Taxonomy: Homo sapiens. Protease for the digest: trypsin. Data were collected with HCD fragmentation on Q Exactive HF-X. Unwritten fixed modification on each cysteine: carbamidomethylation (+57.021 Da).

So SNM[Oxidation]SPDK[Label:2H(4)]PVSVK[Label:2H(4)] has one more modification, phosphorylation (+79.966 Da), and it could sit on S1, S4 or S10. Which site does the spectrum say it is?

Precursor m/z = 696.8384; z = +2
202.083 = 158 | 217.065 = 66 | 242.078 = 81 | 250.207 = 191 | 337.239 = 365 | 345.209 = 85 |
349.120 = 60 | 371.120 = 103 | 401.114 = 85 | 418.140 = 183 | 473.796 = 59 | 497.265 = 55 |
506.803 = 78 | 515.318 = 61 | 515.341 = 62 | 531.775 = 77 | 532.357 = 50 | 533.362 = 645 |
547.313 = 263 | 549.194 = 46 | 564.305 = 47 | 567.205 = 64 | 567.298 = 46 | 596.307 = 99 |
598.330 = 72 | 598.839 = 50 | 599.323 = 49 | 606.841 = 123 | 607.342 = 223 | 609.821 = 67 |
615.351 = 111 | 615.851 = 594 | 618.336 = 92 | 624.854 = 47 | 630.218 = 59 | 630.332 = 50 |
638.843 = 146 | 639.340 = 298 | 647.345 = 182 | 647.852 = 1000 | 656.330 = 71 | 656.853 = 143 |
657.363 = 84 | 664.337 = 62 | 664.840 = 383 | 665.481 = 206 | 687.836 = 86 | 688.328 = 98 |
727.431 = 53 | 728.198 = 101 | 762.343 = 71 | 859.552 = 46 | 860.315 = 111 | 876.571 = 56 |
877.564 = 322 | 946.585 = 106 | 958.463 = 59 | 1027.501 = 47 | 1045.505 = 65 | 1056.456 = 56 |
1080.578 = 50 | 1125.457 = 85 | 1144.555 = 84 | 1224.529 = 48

SNM[Oxidation]S[Phospho]PDK[Label:2H(4)]PVSVK[Label:2H(4)], with S4 as the site. S4 fits b2 at 202.083, b3 at 349.120 and y10++ at 596.307; the alternative, S1, fails to. Take y3 at 337.239, y5 at 533.362 and y8 at 877.564: this evidence fits S4 and not S10.

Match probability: 99%
Annotation:
647.852 prec-H3PO4++
533.362 y5
664.840 prec-CH4SO++
337.239 y3
877.564 y8
547.313 y10-H3PO4++
665.481 y6
250.207 y2
418.140 b4-H3PO4
202.083 b2
860.315 b7
946.585 y9-H3PO4
728.198 b6
596.307 y10++
688.328 prec-NH3++
687.836 prec-H2O++
345.209 internal PDK[Label:2H(4)]
1125.457 b10-H2O
1144.555 b11-H3PO4
762.343 b7-H3PO4
1045.505 b10-H3PO4
349.120 b3
958.463 b9-H3PO4
473.796 y9-H3PO4++
630.218 b6-H3PO4
1224.529 b11-H2O
564.305 y10-CH4SO++
859.552 y8-H2O